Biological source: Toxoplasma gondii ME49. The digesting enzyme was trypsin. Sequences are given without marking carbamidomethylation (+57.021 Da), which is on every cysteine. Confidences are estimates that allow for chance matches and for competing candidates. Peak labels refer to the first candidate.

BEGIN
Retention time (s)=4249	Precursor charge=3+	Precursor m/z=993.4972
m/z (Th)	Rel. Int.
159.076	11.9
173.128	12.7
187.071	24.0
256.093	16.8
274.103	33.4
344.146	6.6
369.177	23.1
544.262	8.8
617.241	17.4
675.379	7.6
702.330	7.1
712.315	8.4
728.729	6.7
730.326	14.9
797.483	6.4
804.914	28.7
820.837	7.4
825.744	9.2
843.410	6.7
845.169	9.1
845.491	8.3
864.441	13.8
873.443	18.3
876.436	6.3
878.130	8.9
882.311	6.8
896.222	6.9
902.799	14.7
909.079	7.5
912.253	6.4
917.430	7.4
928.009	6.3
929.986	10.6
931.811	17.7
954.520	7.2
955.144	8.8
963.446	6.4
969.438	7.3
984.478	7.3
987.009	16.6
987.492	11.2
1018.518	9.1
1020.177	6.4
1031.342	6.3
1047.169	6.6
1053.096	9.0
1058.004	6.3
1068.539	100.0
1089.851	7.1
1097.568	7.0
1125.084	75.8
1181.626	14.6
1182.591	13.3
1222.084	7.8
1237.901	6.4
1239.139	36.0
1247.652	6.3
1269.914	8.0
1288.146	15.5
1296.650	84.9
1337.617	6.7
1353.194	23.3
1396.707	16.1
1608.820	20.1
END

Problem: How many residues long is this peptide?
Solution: It has 26 residues.

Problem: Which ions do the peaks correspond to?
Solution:
a2	159.076
b2	187.071
b3-H2O	256.093
b3	274.103
int LDD	344.146
b4-H2O	369.177
b6	617.241
y6	675.379
a7	702.330
b7-H2O	712.315
b7	730.326
y14 2+	804.914
b8	843.410
y15-H2O 2+	864.441
y15 2+	873.443
y16 2+	929.986
y17 2+	987.009
prec-H2O 3+	987.492
y9	1018.518
y18 2+	1068.539
y19 2+	1125.084
y20 2+	1181.626
y21 2+	1239.139
y11	1247.652
y22-NH3 2+	1288.146
y22 2+	1296.650
y23 2+	1353.194
y24 2+	1396.707
y14	1608.820

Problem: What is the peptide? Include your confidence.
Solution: DASLDDIIYNLHPTYTKEDVAQLSTR
Confidence in the match: very strong

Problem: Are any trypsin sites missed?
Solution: Missed cleavage count: 1; located after K17.